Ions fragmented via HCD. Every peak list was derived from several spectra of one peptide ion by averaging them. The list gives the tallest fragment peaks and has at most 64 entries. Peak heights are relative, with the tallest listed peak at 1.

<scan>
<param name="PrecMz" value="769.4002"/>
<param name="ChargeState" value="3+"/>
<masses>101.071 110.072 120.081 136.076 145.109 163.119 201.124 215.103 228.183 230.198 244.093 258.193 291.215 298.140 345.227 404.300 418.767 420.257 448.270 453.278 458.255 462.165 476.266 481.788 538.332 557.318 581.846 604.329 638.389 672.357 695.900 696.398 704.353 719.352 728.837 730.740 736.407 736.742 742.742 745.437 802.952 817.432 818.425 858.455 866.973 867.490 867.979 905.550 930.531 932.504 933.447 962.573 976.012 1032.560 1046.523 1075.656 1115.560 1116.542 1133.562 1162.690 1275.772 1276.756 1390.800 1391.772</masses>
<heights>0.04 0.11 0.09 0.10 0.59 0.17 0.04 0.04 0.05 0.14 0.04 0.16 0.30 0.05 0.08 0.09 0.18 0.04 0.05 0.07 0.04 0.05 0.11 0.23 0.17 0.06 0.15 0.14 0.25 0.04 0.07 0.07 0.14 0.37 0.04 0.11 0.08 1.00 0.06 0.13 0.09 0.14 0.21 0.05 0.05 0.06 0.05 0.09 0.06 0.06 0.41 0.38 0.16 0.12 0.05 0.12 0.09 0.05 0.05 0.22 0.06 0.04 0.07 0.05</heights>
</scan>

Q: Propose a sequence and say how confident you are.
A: (itraq4)-ISMQDVDLSLGS(ph)C(cam)K(itraq4)LK(itraq4)
Confidence: 99%

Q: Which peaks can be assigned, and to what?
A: 291.22 (y(1)), 404.30 (y(2)), 418.77 (y(4)^2), 258.19 (b(1)), 345.23 (b(2)), 476.27 (b(3)), 604.33 (b(4)), 719.35 (b(5)), 818.43 (b(6)), 933.45 (b(7)), 1046.52 (b(8)), 1133.56 (b(9)), 905.55 (y(5)-H3PO4), 453.28 (y(5)-H3PO4^2), 962.57 (y(6)-H3PO4), 481.79 (y(6)-H3PO4^2), 1075.66 (y(7)-H3PO4), 538.33 (y(7)-H3PO4^2), 1162.69 (y(8)-H3PO4), 581.85 (y(8)-H3PO4^2), 1275.77 (y(9)-H3PO4), 638.39 (y(9)-H3PO4^2), 1390.80 (y(10)-H3PO4), 695.90 (y(10)-H3PO4^2), 745.44 (y(11)-H3PO4^2), 802.95 (y(12)-H3PO4^2), 866.97 (y(13)-H3PO4^2), 932.50 (y(14)-H3PO4^2), 976.01 (y(15)-H3PO4^2), 458.26 (b(3)-H2O), 1115.56 (b(9)-H2O), 1116.54 (b(9)-NH3), 230.20 (a(1)), 448.27 (a(3)), 736.74 (precursor-H3PO4^3), 201.12 (internal LS), 215.10 (internal DV), 244.09 (internal QD), 462.17 (internal SMQD), 101.07 (imm(Q)), 145.11 (whole tag), 696.40 (y(10)-H3PO4^2 isotope), 867.49 (y(13)-H3PO4^2 isotope), 867.98 (y(13)-H3PO4^2 2nd isotope), 1276.76 (y(9)-H3PO4 isotope)

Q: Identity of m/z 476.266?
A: m/z 476.266 is labelled b(3), which refers to the first 3 residues (ISM), charge 1+.

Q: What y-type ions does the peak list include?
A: y1, y2 and y4.

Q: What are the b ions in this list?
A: b1, b2, b3, b4, b5, b6, b7, b8 and b9.